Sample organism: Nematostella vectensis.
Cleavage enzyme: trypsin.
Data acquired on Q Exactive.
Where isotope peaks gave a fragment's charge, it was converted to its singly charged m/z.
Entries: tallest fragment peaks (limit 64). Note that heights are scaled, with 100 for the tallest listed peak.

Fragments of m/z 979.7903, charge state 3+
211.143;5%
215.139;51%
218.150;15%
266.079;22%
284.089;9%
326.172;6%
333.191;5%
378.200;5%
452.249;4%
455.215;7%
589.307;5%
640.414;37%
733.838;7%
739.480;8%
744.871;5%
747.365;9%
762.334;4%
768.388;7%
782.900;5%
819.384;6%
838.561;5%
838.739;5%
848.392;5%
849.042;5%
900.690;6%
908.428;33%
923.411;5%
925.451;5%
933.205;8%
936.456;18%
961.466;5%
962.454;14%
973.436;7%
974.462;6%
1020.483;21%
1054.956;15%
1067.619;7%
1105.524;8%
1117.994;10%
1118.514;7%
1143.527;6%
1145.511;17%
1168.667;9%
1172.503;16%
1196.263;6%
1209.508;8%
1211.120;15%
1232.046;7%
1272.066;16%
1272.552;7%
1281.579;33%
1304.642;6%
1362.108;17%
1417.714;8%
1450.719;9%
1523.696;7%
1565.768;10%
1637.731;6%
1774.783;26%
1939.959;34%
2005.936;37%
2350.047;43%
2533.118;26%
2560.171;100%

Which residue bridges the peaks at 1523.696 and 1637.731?
Measured gap 114.035 versus residue mass 114.043: a match to asparagine (N).

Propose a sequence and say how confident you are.
TIYPIDETMVHNGPPHDSNFGYAYAK (prob. 99%)

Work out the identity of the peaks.
2560.17 y23, 215.14 b2, 2350.05 y21, 1774.78 y16, 1020.48 y9, 1362.11 y24(2+), 1272.07 y23-NH3(2+), 218.15 y2, 1117.99 y20(2+), 455.22 internal PIDE, 1523.70 y14, 733.84 y13(2+), 1272.55 y11, 1232.05 y22(2+), 819.38 y15(2+), 1637.73 y15, 326.17 internal PID, 378.20 b3, 762.33 y14(2+), 452.25 y4

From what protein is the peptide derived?
GDP-L-fucose synthase (NEMVEDRAFT_v1g124032, A7SMS4), residues 132 to 157.

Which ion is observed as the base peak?
That peak, m/z 2560.171, is y23: the last 23 residues (PIDETMVHNGPPHDSNFGYAYAK), charge 1+.